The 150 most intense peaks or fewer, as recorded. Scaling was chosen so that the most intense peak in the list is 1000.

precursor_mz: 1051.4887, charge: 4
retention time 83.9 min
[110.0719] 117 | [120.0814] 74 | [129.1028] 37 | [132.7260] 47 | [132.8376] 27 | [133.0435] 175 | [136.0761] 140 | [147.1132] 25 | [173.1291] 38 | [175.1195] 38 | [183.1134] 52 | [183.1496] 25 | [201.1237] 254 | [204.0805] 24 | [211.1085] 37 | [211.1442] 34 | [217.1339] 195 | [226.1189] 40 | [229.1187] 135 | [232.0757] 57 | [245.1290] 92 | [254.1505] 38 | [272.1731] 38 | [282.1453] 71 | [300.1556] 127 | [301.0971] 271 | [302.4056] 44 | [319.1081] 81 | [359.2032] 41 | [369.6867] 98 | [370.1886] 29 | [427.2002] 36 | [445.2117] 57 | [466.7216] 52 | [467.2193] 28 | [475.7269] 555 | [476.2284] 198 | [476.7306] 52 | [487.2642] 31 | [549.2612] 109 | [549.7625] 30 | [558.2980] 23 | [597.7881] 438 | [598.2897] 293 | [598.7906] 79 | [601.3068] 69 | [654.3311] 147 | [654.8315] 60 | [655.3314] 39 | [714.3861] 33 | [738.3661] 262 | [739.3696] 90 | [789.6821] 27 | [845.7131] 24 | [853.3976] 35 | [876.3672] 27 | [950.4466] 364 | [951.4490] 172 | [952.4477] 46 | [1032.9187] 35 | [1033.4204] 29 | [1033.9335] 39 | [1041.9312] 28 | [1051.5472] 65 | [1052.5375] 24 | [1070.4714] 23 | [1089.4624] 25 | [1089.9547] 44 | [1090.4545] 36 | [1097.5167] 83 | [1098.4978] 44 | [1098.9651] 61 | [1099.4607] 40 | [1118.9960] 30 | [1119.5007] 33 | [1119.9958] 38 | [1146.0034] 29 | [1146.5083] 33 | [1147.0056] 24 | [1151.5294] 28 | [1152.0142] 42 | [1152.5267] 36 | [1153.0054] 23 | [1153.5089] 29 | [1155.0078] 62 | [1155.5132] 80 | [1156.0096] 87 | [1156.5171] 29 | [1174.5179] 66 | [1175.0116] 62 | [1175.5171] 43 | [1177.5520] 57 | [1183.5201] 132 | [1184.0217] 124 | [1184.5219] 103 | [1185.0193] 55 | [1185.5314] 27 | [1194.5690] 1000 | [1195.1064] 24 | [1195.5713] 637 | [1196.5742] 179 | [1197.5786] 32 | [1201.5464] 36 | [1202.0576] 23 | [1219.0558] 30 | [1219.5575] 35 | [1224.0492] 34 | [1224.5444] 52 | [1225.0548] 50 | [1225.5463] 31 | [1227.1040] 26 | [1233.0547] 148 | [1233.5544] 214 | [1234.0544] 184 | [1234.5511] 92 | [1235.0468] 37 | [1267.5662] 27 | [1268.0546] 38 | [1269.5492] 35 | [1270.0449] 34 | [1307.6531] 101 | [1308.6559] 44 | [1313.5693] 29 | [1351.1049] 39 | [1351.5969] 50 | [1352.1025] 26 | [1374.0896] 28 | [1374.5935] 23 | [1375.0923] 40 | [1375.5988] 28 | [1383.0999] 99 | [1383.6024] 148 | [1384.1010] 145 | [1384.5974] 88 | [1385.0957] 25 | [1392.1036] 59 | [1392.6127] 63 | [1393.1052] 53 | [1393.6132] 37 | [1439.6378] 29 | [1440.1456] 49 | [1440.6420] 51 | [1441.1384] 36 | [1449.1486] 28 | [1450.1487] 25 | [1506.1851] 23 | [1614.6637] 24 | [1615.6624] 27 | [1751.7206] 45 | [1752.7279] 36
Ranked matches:
* EVAYC(+57.02)STYTHC(+57.02)EIHPSM(+15.99)ILGVC(+57.02)ASIIPFPDHNQSPR | confident
Chemical formula: C182H276N50O57S4 | Explained intensity: 86% | Bond coverage: 20 of 35 | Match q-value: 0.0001 | Measured neutral mass: 4201.926 Da
What each peak is:
- y10, 1194.5690
- y10 isotope, 1195.5713
- y8++, 475.7269
- y10++, 597.7881
- y8, 950.4466
- y10++ isotope, 598.2897
- int(C(+57.02)AS-H2O), 301.0971
- y6, 738.3661
- a2, 201.1237
- b21++ isotope, 1233.5544
- y8++ isotope, 476.2284
- int(PF-CO), 217.1339
- b21++ 2nd isotope, 1234.0544
- y10 2nd isotope, 1196.5742
- immonium C(cam), 133.0435
- y8 isotope, 951.4490
- b24-H2O++ isotope, 1383.6024
- b21++, 1233.0547
- y11++, 654.3311
- b24-H2O++ 2nd isotope, 1384.1010
- immonium Y, 136.0761
- b2, 229.1187
- b20++, 1183.5201
- b3, 300.1556
- b20++ isotope, 1184.0217
- immonium H, 110.0719
- y9++, 549.2612
- b20++ 2nd isotope, 1184.5219
- y11, 1307.6531
- b24-H2O++, 1383.0999
- y6++, 369.6867
- int(PF), 245.1290
- b21++ 3rd isotope, 1234.5511
- y6 isotope, 739.3696
- b24-H2O++ 3rd isotope, 1384.5974
- b19++ 2nd isotope, 1156.0096
- y9, 1097.5167
- int(C(+57.02)AS), 319.1081
- b19++ isotope, 1155.5132
- y10++ 2nd isotope, 598.7906
- immonium F, 120.0814
- b3-H2O, 282.1453
- y5, 601.3068
- b20-H2O++, 1174.5179
- b24++ isotope, 1392.6127
- b19++, 1155.0078
- b20-H2O++ isotope, 1175.0116
- y11++ isotope, 654.8315
- b24++, 1392.1036
- b4-H2O, 445.2117
- y10-NH3, 1177.5520
- int(C(+57.02)A), 232.0757
- b20++ 3rd isotope, 1185.0193
- b24++ 2nd isotope, 1393.1052
- b21-H2O++ isotope, 1224.5444
- y8++ 2nd isotope, 476.7306
- y8-H2O++, 466.7216
- b25-H2O++ 2nd isotope, 1440.6420
- b21-H2O++ 2nd isotope, 1225.0548
- b25-H2O++ isotope, 1440.1456
- y8 2nd isotope, 952.4477
- b14, 1751.7206
- y11 isotope, 1308.6559
- b18-H2O++ isotope, 1089.9547
- b20-H2O++ 2nd isotope, 1175.5171
- y3, 359.2032
- y11++ 2nd isotope, 655.3314
- y2, 272.1731
- y1, 175.1195
- b2-H2O, 211.1085
- b24++ 3rd isotope, 1393.6132
- y7++, 427.2002
- b14 isotope, 1752.7279
- b18-H2O++ 2nd isotope, 1090.4545
- b25-H2O++ 3rd isotope, 1441.1384
- b31+++, 1201.5464
- y7, 853.3976
- b17-H2O++, 1032.9187
- int(IP), 211.1442
- b21-H2O++, 1224.0492
- b19-H2O++ isotope, 1146.5083
- y10 3rd isotope, 1197.5786
- b21-H2O++ 3rd isotope, 1225.5463
- y4, 487.2642
- y9++ isotope, 549.7625
- b19++ 3rd isotope, 1156.5171
- b25-H2O++, 1439.6378
- y6++ isotope, 370.1886
- b19-H2O++, 1146.0034
- b17-H2O++ isotope, 1033.4204
- b17++, 1041.9312
- y8-H2O++ isotope, 467.2193
- b14++, 876.3672
- b13 isotope, 1615.6624
- int(IP-CO), 183.1496
- b18-H2O++, 1089.4624
- b13, 1614.6637
- int(C(+57.02)A-CO), 204.0805
- b19-H2O++ 2nd isotope, 1147.0056
- int(PSM(+15.99)IL), 558.2980

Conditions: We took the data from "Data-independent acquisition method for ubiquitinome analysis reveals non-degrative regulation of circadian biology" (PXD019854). The material is from Homo sapiens. Experimental condition: strain: U2OS; material: cells; treatment: MG132 (proteasome inhibitor); dose: 10 µM; time: 4 h; medium: DMEM with 10% fetal bovine serum; extract: diGly (K-ε-GG) antibody enrichment; fraction: pool P2. Proteins were proteolysed with trypsin. Mass spectrometer Q Exactive, fragmentation HCD.